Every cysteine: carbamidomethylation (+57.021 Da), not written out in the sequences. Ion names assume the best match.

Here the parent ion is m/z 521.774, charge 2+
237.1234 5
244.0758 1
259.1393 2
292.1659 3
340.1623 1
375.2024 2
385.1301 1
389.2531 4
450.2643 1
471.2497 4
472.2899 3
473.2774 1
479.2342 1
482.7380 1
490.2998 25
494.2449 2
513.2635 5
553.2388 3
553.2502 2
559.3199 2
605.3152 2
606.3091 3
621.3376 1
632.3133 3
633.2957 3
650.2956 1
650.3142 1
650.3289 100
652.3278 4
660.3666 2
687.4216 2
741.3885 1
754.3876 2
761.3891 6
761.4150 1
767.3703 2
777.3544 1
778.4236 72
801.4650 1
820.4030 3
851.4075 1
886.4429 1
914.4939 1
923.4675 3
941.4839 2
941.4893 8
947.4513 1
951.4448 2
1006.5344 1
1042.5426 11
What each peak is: 389.2531: y(3) +ITR, 490.2998: y(4) +T, 650.3289: y(5) +C, 778.4236: y(6) +K, 941.4893: y(7) +Y, 471.2497: y(7)++, 553.2388: b(4), 767.3703: b(6) +TI, 259.1393: y(2)-NH3, 472.2899: y(4)-H2O, 473.2774: y(4)-NH3, 632.3133: y(5)-H2O, 633.2957: y(5)-NH3, 761.3891: y(6)-NH3, 923.4675: y(7)-H2O, 375.2024: b(3)-H2O, 851.4075: b(7)-NH3, 237.1234: a(2), 513.2635: p-NH3++, 1042.5426: p, 292.1659: internal-YK
Leading candidate: TYKCTITR (0.99)
Modified residues: only the fixed ones
Chemical formula: C44H75N13O14S
Theoretical neutral mass: 1041.5277 Da
Explained intensity: 85%
Bonds covered: 6 of 7
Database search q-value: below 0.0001
Protein's organism: Chryseobacterium nematophagum
Observed mass: 1041.533 Da

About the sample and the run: Organism: Chryseobacterium nematophagum. Recorded for this sample: material: culture supernatant (secreted proteins); time: overnight culture; extract: TCA precipitation. The proteins had been digested by trypsin. Acquired on timsTOF HT.